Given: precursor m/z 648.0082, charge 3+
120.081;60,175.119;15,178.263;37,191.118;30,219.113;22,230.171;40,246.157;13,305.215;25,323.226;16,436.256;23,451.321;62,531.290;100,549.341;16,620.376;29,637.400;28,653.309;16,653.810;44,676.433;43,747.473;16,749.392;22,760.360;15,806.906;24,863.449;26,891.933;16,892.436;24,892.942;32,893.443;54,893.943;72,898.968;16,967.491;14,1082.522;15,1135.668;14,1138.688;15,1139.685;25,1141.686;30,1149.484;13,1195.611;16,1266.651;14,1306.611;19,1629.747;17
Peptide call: [+304.2071]-DRC[+57.0215]EPVEDWK[+304.2071] (0.60)
Precursor neutral mass: 1941.003 Da
Fragment matches:
tag ion 305.215
y1 451.321
y2-17 620.376
y2 637.400
b8(2+) 653.309
y4-18 863.449

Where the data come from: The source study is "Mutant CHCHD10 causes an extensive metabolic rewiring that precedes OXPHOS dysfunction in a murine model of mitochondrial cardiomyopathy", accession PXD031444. The sample was sourced from Mus musculus. The study asks how mutant CHCHD10 drives metabolic rewiring and the mitochondrial integrated stress response in the heart before bioenergetic failure. Heart tissue from CHCHD10 knock-in mutant mice and wild-type controls was profiled by proteomics. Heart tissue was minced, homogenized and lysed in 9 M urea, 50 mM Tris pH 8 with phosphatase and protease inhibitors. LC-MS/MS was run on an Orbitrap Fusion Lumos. The sample: material: heart. Proteolysis: trypsin. Which instrument and fragmentation? Orbitrap Fusion Lumos and HCD.